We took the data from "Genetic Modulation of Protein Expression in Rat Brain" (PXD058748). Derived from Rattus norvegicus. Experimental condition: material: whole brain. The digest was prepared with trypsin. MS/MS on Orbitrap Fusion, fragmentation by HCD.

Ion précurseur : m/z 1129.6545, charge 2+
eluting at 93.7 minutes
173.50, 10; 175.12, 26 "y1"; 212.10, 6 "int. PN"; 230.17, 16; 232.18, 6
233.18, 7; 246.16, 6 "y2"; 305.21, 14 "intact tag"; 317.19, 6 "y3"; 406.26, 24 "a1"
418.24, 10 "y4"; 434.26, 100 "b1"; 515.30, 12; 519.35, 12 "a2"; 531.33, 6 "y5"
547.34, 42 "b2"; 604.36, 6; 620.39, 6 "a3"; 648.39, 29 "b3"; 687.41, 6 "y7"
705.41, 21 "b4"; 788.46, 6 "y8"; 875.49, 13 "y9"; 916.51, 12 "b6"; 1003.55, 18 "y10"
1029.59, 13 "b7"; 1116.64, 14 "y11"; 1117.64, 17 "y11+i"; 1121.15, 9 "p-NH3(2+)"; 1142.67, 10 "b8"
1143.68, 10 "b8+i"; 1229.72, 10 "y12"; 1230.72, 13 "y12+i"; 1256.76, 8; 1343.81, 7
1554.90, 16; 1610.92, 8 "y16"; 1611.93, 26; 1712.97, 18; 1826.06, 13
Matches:
  [+304.2071]-ELTGPNLLIQSTGVLTAAR (0.99)
Mods: a TMTpro tag on the N-terminus
Chemical formula: C93[13C]7H173N25[15N]2O31
Monoisotopic mass: 2257.2966 Da
Share of listed intensity explained: 76%
Bonds covered: 16 of 18
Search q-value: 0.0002
Source protein: Ecotropic viral integration site 2A (Evi2a, A6HH89)
Organism: Rattus norvegicus
Order not fixed by the main ion series: P5-N6, G13-V14